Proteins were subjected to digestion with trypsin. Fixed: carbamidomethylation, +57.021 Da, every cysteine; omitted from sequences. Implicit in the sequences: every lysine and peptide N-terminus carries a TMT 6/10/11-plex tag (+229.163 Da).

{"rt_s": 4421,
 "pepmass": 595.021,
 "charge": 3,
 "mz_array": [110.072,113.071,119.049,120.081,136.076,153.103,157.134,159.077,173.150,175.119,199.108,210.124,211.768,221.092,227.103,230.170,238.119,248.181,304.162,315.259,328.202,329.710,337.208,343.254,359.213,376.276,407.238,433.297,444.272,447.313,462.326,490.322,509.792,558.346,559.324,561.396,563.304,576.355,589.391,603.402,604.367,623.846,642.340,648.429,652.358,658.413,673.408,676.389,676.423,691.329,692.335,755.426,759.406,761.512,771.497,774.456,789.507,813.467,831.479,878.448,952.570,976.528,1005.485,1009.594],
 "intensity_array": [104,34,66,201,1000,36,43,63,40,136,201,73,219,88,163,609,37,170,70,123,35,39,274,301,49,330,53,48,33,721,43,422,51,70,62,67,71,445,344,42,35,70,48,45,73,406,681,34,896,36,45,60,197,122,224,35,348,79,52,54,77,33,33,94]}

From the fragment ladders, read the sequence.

The precursor ion at m/z 595.021 carries charge 3+, so its neutral mass is 1782.041 Da.

For the y series, read from the C-terminus and start from water plus a proton (19.018):
y1 376.276: +357.258 = K(+229.16)
y2 447.313: +71.037 = A
y3 576.355: +129.042 = E
y4 673.408: +97.053 = P
y5 774.456: +101.048 = T
y6 831.479: +57.023 = G
Subtract the last y ion from the whole peptide (MH+): 951.57 = a gap (residues unknown)

The b-ion series, read from the N-terminus, with a start of 1.007 (one proton):
b1 343.254: +342.247 = L/I with the terminal +229.16
b2 490.322: +147.068 = F
b3 589.391: +99.069 = V
b4 676.423: +87.032 = S
b5 789.507: +113.084 = L/I
b6 952.570: +163.063 = Y
b7 1009.594: +57.024 = G

IFVSIYGTPEAK matches; calculated mass 1782.033 Da. Telling L from I takes more than these masses.

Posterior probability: 0.99
Peaks accounted for: y(1) +K = 376.28, y(2) +A = 447.31, y(3) +E = 576.36, y(4) +P = 673.41, y(4)++ = 337.21, y(5) +T = 774.46, y(6) +G = 831.48, b(1) +I = 343.25, b(2) +F = 490.32, b(3) +V = 589.39, b(4) +S = 676.42, b(5) +I = 789.51, b(6) +Y = 952.57, b(7) +G = 1009.59, y(3)-H2O = 558.35, y(3)-NH3 = 559.32, y(4)-H2O++ = 328.20, y(6)-H2O = 813.47, y(6)-H2O++ = 407.24, y(7)-H2O = 976.53, b(4)-H2O = 658.41, b(5)-H2O = 771.50, a(1) = 315.26, a(2) = 462.33, a(3) = 561.40, a(4) = 648.43, a(5) = 761.51, internal GT = 159.08, internal TP = 199.11, internal YG = 221.09, internal PE = 227.10, immonium F = 120.08, immonium Y = 136.08, cleaved tag = 230.17